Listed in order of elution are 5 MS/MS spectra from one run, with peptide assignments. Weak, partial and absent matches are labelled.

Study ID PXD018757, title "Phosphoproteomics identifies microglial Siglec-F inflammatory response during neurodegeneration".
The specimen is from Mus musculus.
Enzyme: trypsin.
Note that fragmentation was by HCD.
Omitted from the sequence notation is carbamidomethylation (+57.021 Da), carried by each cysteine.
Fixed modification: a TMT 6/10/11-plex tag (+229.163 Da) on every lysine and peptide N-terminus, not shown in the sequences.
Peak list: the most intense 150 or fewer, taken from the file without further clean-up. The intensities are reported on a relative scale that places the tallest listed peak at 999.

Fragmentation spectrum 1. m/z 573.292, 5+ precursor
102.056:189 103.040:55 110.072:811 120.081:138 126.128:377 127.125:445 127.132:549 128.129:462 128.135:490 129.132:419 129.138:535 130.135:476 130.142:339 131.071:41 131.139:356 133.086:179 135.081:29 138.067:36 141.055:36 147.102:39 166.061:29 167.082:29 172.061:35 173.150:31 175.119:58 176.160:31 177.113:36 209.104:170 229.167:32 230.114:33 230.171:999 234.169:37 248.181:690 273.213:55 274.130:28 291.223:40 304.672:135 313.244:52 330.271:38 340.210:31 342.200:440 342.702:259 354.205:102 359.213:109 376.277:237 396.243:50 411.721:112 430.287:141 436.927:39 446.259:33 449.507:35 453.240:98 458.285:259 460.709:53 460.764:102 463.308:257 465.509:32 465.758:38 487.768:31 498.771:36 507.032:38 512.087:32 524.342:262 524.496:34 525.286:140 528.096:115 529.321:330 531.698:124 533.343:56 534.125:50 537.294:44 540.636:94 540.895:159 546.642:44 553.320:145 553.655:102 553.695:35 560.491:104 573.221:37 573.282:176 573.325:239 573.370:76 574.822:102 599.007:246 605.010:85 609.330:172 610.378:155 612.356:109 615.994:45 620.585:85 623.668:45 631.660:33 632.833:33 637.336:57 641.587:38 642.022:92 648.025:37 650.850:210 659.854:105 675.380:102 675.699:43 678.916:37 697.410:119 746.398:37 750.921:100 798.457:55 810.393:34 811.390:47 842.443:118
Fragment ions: 376.277 -> y1; 396.243 -> y4 2+; 460.764 -> y5 2+; 525.286 -> y6 2+; 359.213 -> b1; 458.285 -> b2; 529.321 -> b3; 675.380 -> y3-NH3; 609.330 -> y8-H3PO4 2+; 612.356 -> b4-CH4SO; 842.443 -> b6-CH4SO; 430.287 -> a2; 553.695 -> precursor-H3PO4 5+; 560.491 -> precursor-CH4SO 5+; 102.056 -> imm. E; 110.072 -> imm. H; 230.171 -> cleaved tag; 126.128 -> reporter ion; 127.125 -> reporter ion; 127.132 -> reporter ion; 128.129 -> reporter ion; 128.135 -> reporter ion; 129.132 -> reporter ion; 129.138 -> reporter ion; 130.135 -> reporter ion; 130.142 -> reporter ion; 131.139 -> reporter ion
Best candidate: EVAM[Oxidation]TEHKM[Oxidation]S[Phospho]VEEVCRK - 65%; or EVAM[Oxidation]T[Phospho]EHKM[Oxidation]SVEEVCRK - 30%
Species: Mus musculus

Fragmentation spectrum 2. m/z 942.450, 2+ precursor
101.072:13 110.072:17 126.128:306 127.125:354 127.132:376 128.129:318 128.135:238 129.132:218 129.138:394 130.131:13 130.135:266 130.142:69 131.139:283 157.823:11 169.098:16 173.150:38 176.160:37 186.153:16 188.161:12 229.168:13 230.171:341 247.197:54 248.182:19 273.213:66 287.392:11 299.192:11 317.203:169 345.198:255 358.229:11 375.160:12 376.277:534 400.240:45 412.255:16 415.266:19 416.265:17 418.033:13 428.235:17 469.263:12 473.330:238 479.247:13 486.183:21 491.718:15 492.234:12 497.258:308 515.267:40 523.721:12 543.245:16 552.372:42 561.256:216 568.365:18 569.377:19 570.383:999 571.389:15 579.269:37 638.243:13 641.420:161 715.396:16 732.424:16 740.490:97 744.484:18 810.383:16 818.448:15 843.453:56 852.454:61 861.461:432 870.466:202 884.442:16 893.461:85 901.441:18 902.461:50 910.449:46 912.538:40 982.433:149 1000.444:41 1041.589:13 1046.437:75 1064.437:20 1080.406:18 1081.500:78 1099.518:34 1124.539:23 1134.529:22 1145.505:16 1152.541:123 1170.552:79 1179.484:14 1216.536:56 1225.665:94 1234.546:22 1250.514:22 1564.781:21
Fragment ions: 376.277 -> y1; 473.330 -> y2; 570.383 -> y3; 641.420 -> y4; 740.490 -> y5; 912.538 -> y7; 1041.589 -> y8; 1225.665 -> y10; 345.198 -> b1; 492.234 -> b2; 552.372 -> y3-H2O; 428.235 -> b2-CH4SO; 561.256 -> b3-H3PO4; 1046.437 -> b8-H3PO4; 1080.406 -> b8-CH4SO; 1145.505 -> b9-H3PO4; 1179.484 -> b9-CH4SO; 1216.536 -> b10-H3PO4; 1250.514 -> b10-CH4SO; 317.203 -> a1; 893.461 -> precursor-H3PO4 2+; 910.449 -> precursor-CH4SO 2+; 169.098 -> internal AP; 486.183 -> internal PSEGD; 230.171 -> cleaved tag; 126.128 -> reporter ion; 127.125 -> reporter ion; 127.132 -> reporter ion; 128.129 -> reporter ion; 128.135 -> reporter ion; 129.132 -> reporter ion; 129.138 -> reporter ion; 130.131 -> reporter ion; 130.135 -> reporter ion; 130.142 -> reporter ion; 131.139 -> reporter ion; 571.389 -> y3 M+1
Best candidate: DM[Oxidation]S[Phospho]PSEGDVAPPK - 98%
Formula: C71[13C]8H129N16[15N]2O30PS
Theoretical neutral mass: 1882.8789 Da
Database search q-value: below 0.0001
Species: Mus musculus
Stretches of unproven order: P4-S5, G7-D8

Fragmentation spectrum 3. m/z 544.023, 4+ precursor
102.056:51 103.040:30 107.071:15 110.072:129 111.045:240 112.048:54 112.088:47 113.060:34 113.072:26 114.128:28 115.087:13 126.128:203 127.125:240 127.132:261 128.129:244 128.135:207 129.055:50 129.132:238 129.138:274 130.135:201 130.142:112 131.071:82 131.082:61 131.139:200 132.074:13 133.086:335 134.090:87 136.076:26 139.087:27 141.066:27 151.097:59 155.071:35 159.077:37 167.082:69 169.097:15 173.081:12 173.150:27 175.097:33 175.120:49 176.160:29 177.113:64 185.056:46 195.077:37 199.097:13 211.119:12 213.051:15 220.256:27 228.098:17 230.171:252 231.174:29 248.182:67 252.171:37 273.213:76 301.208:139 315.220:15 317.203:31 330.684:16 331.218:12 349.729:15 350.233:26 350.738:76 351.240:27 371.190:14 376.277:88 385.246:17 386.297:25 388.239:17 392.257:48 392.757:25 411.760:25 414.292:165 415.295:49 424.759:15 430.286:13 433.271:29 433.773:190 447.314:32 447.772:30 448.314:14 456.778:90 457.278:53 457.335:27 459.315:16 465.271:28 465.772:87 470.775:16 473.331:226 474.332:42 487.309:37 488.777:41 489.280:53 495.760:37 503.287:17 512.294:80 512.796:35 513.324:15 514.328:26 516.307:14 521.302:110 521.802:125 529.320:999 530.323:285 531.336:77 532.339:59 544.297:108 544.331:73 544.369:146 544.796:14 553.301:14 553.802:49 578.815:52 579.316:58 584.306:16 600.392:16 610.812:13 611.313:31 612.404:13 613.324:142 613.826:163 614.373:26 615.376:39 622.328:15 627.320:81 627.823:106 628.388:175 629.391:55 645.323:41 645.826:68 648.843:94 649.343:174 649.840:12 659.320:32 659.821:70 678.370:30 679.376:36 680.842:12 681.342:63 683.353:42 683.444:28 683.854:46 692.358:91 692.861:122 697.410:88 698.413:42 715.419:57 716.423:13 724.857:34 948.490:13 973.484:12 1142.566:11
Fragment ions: 376.277 -> y1; 473.331 -> y2; 315.220 -> y3 2+; 350.738 -> y4 2+; 488.777 -> y6 2+; 553.301 -> y7 2+; 610.812 -> y8 2+; 301.208 -> b1; 414.292 -> b2; 529.320 -> b3; 628.388 -> b4; 715.419 -> b5; 612.404 -> y3-NH3; 683.444 -> y4-NH3; 456.778 -> y6-CH4SO 2+; 521.302 -> y7-CH4SO 2+; 578.815 -> y8-CH4SO 2+; 645.323 -> y9-H3PO4 2+; 680.842 -> y10-H3PO4 2+; 697.410 -> b5-H2O; 273.213 -> a1; 386.297 -> a2; 600.392 -> a4; 102.056 -> imm. E; 112.088 -> imm. R-NH3; 230.171 -> cleaved tag; 126.128 -> reporter ion; 127.125 -> reporter ion; 127.132 -> reporter ion; 128.129 -> reporter ion; 128.135 -> reporter ion; 129.132 -> reporter ion; 129.138 -> reporter ion; 130.135 -> reporter ion; 130.142 -> reporter ion; 131.139 -> reporter ion; 231.174 -> cleaved tag M+1; 351.240 -> y4 2+ M+1; 415.295 -> b2 M+1; 457.278 -> y6-CH4SO 2+ M+1; 474.332 -> y2 M+1; 521.802 -> y7-CH4SO 2+ M+1; 530.323 -> b3 M+1; 579.316 -> y8-CH4SO 2+ M+1; 629.391 -> b4 M+1; 698.413 -> b5-H2O M+1; 716.423 -> b5 M+1
Best candidate: ALDVSAS[Phospho]DEEM[Oxidation]ARPK - 98%
Formula: C82[13C]8H152N21[15N]2O34PS
Theoretical neutral mass: 2172.0539 Da
Species: Mus musculus
Stretches of unproven order: A6-S7, E10-M11

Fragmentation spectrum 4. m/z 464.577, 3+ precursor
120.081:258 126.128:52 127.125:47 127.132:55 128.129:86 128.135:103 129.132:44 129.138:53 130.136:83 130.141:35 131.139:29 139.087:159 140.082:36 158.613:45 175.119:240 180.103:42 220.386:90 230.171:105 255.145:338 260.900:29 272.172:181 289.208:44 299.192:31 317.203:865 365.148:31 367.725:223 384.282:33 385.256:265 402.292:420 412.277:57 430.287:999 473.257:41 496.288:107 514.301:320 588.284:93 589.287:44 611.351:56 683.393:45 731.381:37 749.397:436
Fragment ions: 175.119 -> y1; 272.172 -> y2; 385.256 -> y3; 514.301 -> y4; 611.351 -> y5; 317.203 -> b1; 430.287 -> b2; 255.145 -> y2-NH3; 496.288 -> y4-H2O; 412.277 -> b2-H2O; 683.393 -> b5-H3PO4; 289.208 -> a1; 402.292 -> a2; 230.171 -> cleaved tag; 126.128 -> reporter ion; 127.125 -> reporter ion; 127.132 -> reporter ion; 128.129 -> reporter ion; 128.135 -> reporter ion; 129.132 -> reporter ion; 129.138 -> reporter ion; 130.136 -> reporter ion; 130.141 -> reporter ion; 131.139 -> reporter ion
Best candidate: SLPSS[Phospho]PELPR - 70%; or SLPS[Phospho]SPELPR - 30%
Species: Mus musculus

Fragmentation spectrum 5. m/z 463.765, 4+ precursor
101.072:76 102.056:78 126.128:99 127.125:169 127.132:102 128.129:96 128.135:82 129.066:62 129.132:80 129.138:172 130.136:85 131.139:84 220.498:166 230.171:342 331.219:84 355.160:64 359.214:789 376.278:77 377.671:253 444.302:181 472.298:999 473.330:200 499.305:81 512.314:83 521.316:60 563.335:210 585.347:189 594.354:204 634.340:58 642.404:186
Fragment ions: 376.278 -> y1; 473.330 -> y2; 634.340 -> y9 2+; 359.214 -> b1; 472.298 -> b2; 642.404 -> b4; 521.316 -> y7-H3PO4 2+; 585.347 -> y9-H3PO4 2+; 331.219 -> a1; 444.302 -> a2; 101.072 -> internal GA-CO; 129.066 -> internal GA; 102.056 -> imm. E; 230.171 -> cleaved tag; 126.128 -> reporter ion; 127.125 -> reporter ion; 127.132 -> reporter ion; 128.129 -> reporter ion; 128.135 -> reporter ion; 129.132 -> reporter ion; 129.138 -> reporter ion; 130.136 -> reporter ion; 131.139 -> reporter ion
Best candidate: ELLGAELRTS[Phospho]PK - 75%; or ELLGAELRT[Phospho]SPK - 20%
Species: Mus musculus